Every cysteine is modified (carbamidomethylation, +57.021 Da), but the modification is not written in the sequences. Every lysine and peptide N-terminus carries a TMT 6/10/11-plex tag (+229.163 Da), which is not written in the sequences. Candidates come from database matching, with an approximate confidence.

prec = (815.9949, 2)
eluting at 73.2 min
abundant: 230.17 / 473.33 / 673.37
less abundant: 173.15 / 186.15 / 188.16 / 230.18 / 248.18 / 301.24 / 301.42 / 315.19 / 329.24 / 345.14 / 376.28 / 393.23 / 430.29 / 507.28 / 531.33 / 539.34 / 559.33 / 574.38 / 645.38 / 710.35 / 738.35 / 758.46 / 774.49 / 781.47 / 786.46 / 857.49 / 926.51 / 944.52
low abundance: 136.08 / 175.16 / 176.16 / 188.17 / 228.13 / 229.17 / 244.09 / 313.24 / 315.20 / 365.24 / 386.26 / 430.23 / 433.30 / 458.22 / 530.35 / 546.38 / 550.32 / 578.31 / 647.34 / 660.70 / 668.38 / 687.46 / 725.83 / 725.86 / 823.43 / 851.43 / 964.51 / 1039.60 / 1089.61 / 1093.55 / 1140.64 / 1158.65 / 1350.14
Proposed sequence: VTENLASLTPK 99%
Modified residues: only the fixed ones; Theoretical neutral mass: 1629.9707 Da; Error: +2.8 ppm; Explained intensity: 67%; Bonds covered: 10 of 10; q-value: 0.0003; From protein: Splicing factor ESS-2 homolog (Ess2, O70279)
What each peak is:
228.13 → int NL
230.17 → cleaved tag
244.09 → int EN
301.24 → a1
329.24 → b1
345.14 → int TEN
376.28 → y1
430.29 → b2
458.22 → int TENL
473.33 → y2
531.33 → a3
559.33 → b3
574.38 → y3
645.38 → a4
673.37 → b4
687.46 → y4
758.46 → a5
774.49 → y5
786.46 → b5
857.49 → b6
926.51 → b7-H2O
944.52 → b7
1039.60 → b8-H2O
1140.64 → b9-H2O
1158.65 → b9
Probable second peptide in the scan: YNACILEYK (2+, m/z 816.45): b2 507.28, y2 539.34, b3 578.31, y3 668.38, b4 738.35, y4 781.47, b5 851.43, b6 964.51, b7 1093.55

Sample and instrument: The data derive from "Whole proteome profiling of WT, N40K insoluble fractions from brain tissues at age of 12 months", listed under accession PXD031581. Material from Mus musculus was analysed. The sample: run type: fraction series; material: hippocampus; time: 12 months of age; extract: RIPA-insoluble fraction (8 M urea, 2% SDS); tmt mix: wild type and N40K transgenic; fraction: 15. Digestion protease: trypsin. Fragment spectra were generated by HCD and measured on Q Exactive HF.